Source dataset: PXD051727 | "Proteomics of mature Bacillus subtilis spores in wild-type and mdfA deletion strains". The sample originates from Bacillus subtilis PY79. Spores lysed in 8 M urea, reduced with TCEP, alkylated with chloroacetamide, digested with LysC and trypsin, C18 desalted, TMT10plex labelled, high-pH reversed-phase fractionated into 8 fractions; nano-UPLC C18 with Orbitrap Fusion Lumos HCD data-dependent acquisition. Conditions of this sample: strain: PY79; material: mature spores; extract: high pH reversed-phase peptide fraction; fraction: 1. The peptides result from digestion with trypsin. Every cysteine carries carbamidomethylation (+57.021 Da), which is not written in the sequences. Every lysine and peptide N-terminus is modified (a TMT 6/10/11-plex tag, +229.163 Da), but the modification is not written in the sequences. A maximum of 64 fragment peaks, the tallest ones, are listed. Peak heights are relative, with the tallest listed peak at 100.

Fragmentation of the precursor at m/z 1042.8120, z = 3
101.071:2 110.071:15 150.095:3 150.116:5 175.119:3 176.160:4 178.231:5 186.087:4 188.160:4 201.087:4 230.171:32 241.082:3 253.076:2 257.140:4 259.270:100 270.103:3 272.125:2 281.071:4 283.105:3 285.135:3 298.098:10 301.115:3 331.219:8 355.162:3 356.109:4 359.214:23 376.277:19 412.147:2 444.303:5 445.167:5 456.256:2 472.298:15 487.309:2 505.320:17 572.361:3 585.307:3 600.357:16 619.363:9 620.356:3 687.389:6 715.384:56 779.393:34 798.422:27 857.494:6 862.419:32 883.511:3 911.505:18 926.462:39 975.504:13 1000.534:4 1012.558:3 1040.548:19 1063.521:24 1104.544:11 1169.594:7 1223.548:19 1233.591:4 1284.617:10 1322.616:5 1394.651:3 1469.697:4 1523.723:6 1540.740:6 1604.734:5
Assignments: y_1 +K 376.277; y_2 +E 505.320; y_3 +N 619.363; y_4 +C 779.393; y_5 +F 926.462; y_6 +H 1063.521; y_7 +C 1223.548; y_8 +V 1322.616; b_1 +E 359.214; b_2 +I 472.298; b_3 +Q 600.357; b_4 +D 715.384; b_5 +M[+15.9949] 862.419; b_6 +I 975.504; b_7 +E 1104.544; b_8 +E 1233.591; b_12 1604.734; y_2-H2O 487.309; b_5-CH4SO 798.422; b_6-CH4SO 911.505; b_7-CH4SO 1040.548; b_8-CH4SO 1169.594; b_9-CH4SO 1284.617; b_11-CH4SO 1469.697; b_12-CH4SO 1540.740; a_1 331.219; a_2 444.303; a_3 572.361; a_4 687.389; int GQ 186.087; int AE 201.087; int HF-CO 257.140; int CH-CO 270.103; int AEA 272.125; int HF 285.135; int CH 298.098; int DGQ 301.115; int CHF 445.167; imm(Q) 101.071; imm(H) 110.071; intact tag 230.171
Suggested sequence: EIQDM[+15.9949]IEEDGQAEAVCHFCNEK, probability 99%
Chemical formula: C124[13C]8H206N32[15N]2O47S3
Monoisotopic mass: 3125.4146 Da
Explained intensity: 75%
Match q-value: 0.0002
Protein match: 33 kDa chaperonin (hslO, P37565)
Position in protein: 253-274
Precursor neutral mass: 3125.414 Da
Order taken from the database: D9-A12, E13-A14